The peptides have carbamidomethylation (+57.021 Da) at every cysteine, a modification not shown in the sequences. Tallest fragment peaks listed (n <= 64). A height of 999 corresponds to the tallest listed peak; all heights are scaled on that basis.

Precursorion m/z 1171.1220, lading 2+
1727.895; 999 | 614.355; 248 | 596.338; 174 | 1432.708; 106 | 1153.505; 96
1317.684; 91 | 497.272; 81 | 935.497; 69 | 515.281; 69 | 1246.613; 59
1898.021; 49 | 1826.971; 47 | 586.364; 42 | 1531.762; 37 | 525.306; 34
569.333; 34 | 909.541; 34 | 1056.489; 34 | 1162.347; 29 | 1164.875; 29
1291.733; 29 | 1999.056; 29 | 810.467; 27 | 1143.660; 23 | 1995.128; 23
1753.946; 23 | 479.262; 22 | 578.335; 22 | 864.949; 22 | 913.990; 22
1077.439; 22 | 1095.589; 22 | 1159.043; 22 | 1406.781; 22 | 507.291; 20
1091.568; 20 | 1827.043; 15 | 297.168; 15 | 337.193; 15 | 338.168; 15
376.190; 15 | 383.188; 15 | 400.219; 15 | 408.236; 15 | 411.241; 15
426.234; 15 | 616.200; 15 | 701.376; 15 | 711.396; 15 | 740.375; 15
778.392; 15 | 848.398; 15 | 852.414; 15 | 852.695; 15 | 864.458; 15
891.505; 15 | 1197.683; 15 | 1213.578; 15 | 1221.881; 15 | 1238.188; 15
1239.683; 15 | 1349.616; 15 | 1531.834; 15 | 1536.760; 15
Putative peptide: AASLTAVPVVDAPVDAYILQDGR
Conf.: high
Modified residues: none
Molecular formula: C104H169N27O34
Precursor mass error: -1.3 ppm
Intensity explained: 71%
Cleavages seen: 13 of 22
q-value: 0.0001
Order not shown by the fragments: A1-L4, P13-V14, Y17-I18, L19-R23
Peak labels: b5-H2O = 426.23, b6-H2O = 497.27, b6 = 515.28, b7-H2O = 596.34, b7 = 614.36, b8 = 711.40, b9 = 810.47, y7 = 864.46, b10 = 909.54, y17(2+) = 913.99, y8 = 935.50, y21-NH3(2+) = 1091.57, b12 = 1095.59, b14 = 1291.73, y12 = 1317.68, y13 = 1432.71, y14 = 1531.76, y16 = 1727.90, b18 = 1753.95, y17 = 1826.97, y18 = 1898.02, y19 = 1999.06

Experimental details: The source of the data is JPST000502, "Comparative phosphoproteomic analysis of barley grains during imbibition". The sample: organism: Hordeum vulgare; strain: Golden Promise; material: embryo; extract: phosphopeptide enrichment (HAMMOC, titania). The digestion used trypsin. Acquisition instrument: TripleTOF 5600.